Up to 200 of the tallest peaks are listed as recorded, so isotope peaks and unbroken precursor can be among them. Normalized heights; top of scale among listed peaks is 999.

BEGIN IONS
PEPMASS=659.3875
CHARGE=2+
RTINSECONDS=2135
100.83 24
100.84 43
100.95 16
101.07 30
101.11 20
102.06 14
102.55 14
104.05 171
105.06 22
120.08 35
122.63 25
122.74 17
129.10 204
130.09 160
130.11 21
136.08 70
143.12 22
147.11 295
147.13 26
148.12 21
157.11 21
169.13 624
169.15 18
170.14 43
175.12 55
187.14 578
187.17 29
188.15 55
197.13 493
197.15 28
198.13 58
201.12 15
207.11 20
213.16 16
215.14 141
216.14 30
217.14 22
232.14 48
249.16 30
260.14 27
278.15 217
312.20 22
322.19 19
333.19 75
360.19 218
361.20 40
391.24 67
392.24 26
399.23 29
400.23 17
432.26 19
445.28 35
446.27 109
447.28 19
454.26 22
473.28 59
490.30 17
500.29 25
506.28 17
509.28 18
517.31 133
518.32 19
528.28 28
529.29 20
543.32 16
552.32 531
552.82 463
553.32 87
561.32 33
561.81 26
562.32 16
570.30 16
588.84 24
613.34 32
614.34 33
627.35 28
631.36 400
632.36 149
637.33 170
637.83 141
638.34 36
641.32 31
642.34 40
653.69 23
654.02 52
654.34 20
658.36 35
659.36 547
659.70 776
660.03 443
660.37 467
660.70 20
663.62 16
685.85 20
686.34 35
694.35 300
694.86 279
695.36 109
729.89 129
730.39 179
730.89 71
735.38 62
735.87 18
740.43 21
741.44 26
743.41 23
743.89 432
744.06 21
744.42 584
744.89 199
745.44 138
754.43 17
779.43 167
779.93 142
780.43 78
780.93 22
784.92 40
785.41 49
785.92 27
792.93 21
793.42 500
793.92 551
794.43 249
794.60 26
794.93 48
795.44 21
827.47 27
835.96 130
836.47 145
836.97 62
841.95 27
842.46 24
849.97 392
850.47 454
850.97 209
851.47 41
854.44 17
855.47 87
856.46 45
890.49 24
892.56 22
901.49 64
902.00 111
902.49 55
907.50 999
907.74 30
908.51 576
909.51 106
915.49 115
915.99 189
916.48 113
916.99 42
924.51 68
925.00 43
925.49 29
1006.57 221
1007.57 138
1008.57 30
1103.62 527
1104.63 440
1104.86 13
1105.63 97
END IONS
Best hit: TLPVYLNALTGR
How sure: probable
Molecular formula: C60H100N16O17
Calculated monoisotopic mass: 1316.7452 Da
Precursor mass error: +11.5 ppm
Cleavages seen: 9 of 11
Measured neutral mass: 1316.760 Da
Termini: one end was not made by the enzyme
Residues whose order the peaks leave open: T1-L2, Y5-L6
Ions assigned:
y8: 907.50
a2: 187.14
y8 isotope: 908.51
y10++: 552.32
y10: 1103.62
b2-H2O: 197.13
y10++ isotope: 552.82
y10 isotope: 1104.63
y6: 631.36
y9: 1006.57
int PVY: 360.19
y6 isotope: 632.36
b2: 215.14
y9 isotope: 1007.57
y5: 517.31
y4: 446.27
y8 2nd isotope: 909.51
y10 2nd isotope: 1105.63
b8-NH3: 855.47
y10++ 2nd isotope: 553.32
y3: 333.19
immonium Y: 136.08
int LPVY: 473.28
b2-H2O isotope: 198.13
y1: 175.12
a2 isotope: 188.15
y2: 232.14
int PVY isotope: 361.20
int PVYLNA: 658.36
y6-H2O: 613.34
y9 2nd isotope: 1008.57
b2 isotope: 216.14
y5-NH3: 500.29
b3: 312.20
y8++: 454.26
y1-H2O: 157.11
y5 isotope: 518.32
y4 isotope: 447.28

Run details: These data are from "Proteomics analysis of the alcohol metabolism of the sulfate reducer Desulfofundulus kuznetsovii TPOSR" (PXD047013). The origin of the sample is Desulfofundulus sp. TPOSR. Sample conditions: strain: TPOSR (DSM 110707); genome: GCF_011393055.1; material: cells; treatment: lactate (20 mM) as electron donor; time: mid-exponential phase. enzyme=trypsin. Data were collected with HCD fragmentation on Orbitrap Exploris 480.